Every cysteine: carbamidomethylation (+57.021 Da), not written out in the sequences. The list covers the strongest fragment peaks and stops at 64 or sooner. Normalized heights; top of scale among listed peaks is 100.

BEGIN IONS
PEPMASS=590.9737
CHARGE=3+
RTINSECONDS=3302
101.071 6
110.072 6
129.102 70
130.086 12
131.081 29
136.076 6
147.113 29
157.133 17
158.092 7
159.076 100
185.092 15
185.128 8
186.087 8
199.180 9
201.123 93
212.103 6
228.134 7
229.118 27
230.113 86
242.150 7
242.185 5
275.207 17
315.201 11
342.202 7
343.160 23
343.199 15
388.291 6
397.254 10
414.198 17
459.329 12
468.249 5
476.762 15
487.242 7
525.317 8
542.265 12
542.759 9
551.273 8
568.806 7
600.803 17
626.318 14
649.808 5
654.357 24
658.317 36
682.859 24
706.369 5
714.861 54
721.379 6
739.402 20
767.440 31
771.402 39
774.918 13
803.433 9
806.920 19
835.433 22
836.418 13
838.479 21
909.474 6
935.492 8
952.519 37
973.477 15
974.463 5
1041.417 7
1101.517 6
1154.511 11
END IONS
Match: TGALLDVQHDM(+15.99)DALKK - high
Modified residues: oxidation on M11 | Monoisotopic mass: 1769.8982 Da | Observed mass: 1769.899 Da | Order not fixed by the main ion series: D10-D12
Peak identities: [(101.071, "imm. Q"), (110.072, "imm. H"), (129.102, "y1-H2O"), (130.086, "y1-NH3"), (131.081, "a2"), (147.113, "y1"), (157.133, "internal AL-CO"), (159.076, "b2"), (185.128, "internal AL"), (212.103, "b3-H2O"), (228.134, "internal VQ"), (230.113, "b3"), (242.150, "internal GAL"), (242.185, "internal LK"), (275.207, "y2"), (315.201, "a4"), (342.202, "internal LLD"), (343.199, "b4"), (388.291, "y3"), (459.329, "y4"), (468.249, "b9++"), (487.242, "y8++"), (542.265, "y9-H2O++"), (542.759, "y9-NH3++"), (551.273, "y9++"), (568.806, "y10-CH4SO++"), (600.803, "y10++"), (626.318, "y11-CH4SO++"), (649.808, "y11-NH3++"), (658.317, "y11++"), (682.859, "y12-CH4SO++"), (714.861, "y12++"), (739.402, "y13-CH4SO++"), (771.402, "y13++"), (774.918, "y14-CH4SO++"), (803.433, "y15-CH4SO++"), (806.920, "y14++"), (835.433, "y15++"), (836.418, "y7"), (909.474, "y8-CH4SO"), (935.492, "b9"), (973.477, "y8")]
Likely co-fragmented peptide: DINALEQHIK [z=2] - b2 229.118, b3 343.160, y3 397.254, b4 414.198, y4 525.317, y5 654.357, y6 767.440, y7 838.479, y8 952.519

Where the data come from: The analysed material came from Marchantia polymorpha. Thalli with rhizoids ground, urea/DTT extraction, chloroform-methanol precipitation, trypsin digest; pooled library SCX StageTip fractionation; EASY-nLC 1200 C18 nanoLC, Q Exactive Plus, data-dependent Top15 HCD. Experimental condition: run type: fraction series; material: thallus with rhizoids; pooled conditions: Tak-1, Tak-2, Mpfer-1, Mpmri-1; extract: strong cation exchange fractionation; fraction: SCX fraction 7. The peptides result from digestion with trypsin. MS/MS on Q Exactive Plus, fragmentation by HCD.